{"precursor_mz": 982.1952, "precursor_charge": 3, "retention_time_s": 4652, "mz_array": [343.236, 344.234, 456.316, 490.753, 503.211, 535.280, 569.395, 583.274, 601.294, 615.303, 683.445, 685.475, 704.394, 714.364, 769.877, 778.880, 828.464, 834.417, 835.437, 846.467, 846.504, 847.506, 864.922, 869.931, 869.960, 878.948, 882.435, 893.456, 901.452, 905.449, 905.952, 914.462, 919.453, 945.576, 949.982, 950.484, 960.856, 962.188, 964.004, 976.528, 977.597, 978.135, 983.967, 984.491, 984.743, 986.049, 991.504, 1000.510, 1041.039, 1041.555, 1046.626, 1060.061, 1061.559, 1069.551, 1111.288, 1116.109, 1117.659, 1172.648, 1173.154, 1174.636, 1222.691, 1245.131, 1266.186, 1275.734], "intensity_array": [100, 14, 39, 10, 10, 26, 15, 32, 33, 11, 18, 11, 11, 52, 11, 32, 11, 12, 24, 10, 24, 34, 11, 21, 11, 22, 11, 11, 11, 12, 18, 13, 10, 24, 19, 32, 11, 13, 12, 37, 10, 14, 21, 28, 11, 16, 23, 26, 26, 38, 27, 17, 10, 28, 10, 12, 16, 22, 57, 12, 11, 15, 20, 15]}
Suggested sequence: AVDQ(deam)SVLLM(ox)RPEAELSAATVYNLLPVK, leaning, 70% or something else, doubtful, 30%
Observed mass: 2943.564 Da
Fragment annotation: y3 (343.236), y4 (456.316), y5 (569.395), b6-H2O (583.274), y6 (683.445), b7 (714.364), b14-H2O(2+) (769.877), b14(2+) (778.880), b15(2+) (835.437), y7 (846.504), b16-H2O(2+) (869.931), b16(2+) (878.948), b17-H2O(2+) (905.449), b17-NH3(2+) (905.952), b17(2+) (914.462), y8 (945.576), b18(2+) (949.982), b18(2+)+i (950.484), precursor-CH4SO(3+) (960.856), precursor-NH3(3+) (976.528), y18(2+) (986.049), b19-H2O(2+) (991.504), b19(2+) (1000.510), b20-H2O(2+) (1041.039), y9 (1046.626), y20(2+) (1116.109), y10 (1117.659), y21(2+) (1172.648), y21(2+)+i (1173.154), b23(2+) (1245.131), y12 (1275.734)

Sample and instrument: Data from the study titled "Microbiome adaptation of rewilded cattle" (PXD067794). In terms of species, the sample is from Bos taurus. The study examines the gut microbiome of a herd of rewilded cattle foraging on forest plants, grasses and seaweeds, using metagenomics, metaproteomics and plant DNA sequencing. Faecal samples from one collection period were analysed by metaproteomics to see which forages are digested and how microbial functions look. Sample conditions: material: feces; setting: rewilded free-ranging herd, forest and coastal foraging; extract: microbial cell protein, in-gel tryptic digest. Enzyme used for proteolysis: trypsin. Mass spectrometer: timsTOF Pro.